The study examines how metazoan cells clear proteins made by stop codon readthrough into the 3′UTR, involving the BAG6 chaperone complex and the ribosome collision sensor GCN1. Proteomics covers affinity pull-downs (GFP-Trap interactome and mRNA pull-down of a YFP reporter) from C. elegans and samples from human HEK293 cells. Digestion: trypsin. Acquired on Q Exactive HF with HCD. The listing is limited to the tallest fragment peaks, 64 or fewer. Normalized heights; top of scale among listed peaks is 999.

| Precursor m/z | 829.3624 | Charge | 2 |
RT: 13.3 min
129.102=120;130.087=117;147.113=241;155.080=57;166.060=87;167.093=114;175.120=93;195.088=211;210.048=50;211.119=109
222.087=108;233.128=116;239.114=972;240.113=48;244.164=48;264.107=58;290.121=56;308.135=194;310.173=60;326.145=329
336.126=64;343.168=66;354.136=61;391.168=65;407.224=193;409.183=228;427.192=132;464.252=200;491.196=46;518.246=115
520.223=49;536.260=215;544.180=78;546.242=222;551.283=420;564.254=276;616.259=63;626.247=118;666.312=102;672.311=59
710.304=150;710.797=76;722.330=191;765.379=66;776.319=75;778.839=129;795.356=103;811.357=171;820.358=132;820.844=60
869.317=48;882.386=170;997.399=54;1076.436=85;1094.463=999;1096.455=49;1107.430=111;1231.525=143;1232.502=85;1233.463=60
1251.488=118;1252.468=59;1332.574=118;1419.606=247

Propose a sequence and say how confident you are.
THSTHPDSEDSGPYK (99%)

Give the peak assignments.
129.102: y1-H2O | 130.087: y1-NH3 | 147.113: y1 | 155.080: GP internal | 211.119: a2 | 239.114: b2 | 308.135: b3-H2O | 310.173: y2 | 326.145: b3 | 407.224: y3 | 409.183: b4-H2O | 427.192: b4 | 464.252: y4 | 536.260: a5 | 546.242: b5-H2O | 551.283: y5 | 564.254: b5 | 616.259: y11++ | 626.247: b12++ | 666.312: y6 | 710.304: y13++ | 776.319: b7 | 778.839: y14++ | 795.356: y7 | 820.358: prec-H2O++ | 820.844: prec-NH3++ | 882.386: y8 | 997.399: y9 | 1076.436: y10-H2O | 1094.463: y10 | 1107.430: b10 | 1231.525: y11 | 1233.463: b12-H2O | 1251.488: b12 | 1332.574: y12 | 1419.606: y13

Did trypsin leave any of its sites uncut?
The peptide contains none.

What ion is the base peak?
m/z 1094.463 is identified as y10, representing the last 10 residues (PDSEDSGPYK), charge 1+.